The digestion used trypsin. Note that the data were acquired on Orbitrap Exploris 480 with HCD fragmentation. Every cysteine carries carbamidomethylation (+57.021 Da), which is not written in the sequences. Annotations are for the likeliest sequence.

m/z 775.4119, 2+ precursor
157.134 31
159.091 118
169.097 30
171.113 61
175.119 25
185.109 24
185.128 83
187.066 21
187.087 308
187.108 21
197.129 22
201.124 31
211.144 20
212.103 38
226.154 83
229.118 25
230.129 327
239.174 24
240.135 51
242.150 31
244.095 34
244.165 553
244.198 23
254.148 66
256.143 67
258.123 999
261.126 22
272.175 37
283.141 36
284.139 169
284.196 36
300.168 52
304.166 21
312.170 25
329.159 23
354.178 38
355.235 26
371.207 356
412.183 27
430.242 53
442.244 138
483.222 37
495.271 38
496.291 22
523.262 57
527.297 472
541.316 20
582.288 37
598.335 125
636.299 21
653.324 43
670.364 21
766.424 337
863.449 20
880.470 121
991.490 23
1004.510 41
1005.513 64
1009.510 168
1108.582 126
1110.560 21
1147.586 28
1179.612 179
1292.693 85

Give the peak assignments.
y2 244.17
y3 430.24
y4 527.30
y5 598.34
y7 766.42
y8 880.47
y9 1009.51
y10 1108.58
y11 1179.61
y12 1292.69
b2 258.12
b3 371.21
b4 442.24
b5 541.32
y2-H2O 226.15
y9-H2O 991.49
b10-H2O 1005.51
a2 230.13
LA-CO internal 157.13
PA internal 169.10
AV internal 171.11
LA internal 185.13
VE-CO internal 201.12
NP internal 212.10
VE internal 229.12
PAA internal 240.14
PW-CO internal 256.14
WL-CO internal 272.18
NPA internal 283.14
PW internal 284.14
LAV internal 284.20
WL internal 300.17
NPAA internal 354.18
ENPA internal 412.18
PAAPW internal 523.26
imm W 159.09

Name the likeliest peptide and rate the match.
AWLAVENPAAPWPK - very high, 99%

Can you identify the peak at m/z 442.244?
That's b4 at m/z 442.244, in other words the first 4 residues (AWLA), charge 1+.

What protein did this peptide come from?
Cytochrome c (Rmet_4636, Q1LEC8), residues 119 to 132.

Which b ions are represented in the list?
b2, b3, b4 and b5.

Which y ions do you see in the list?
y2, y3, y4, y5, y7, y8, y9, y10, y11 and y12.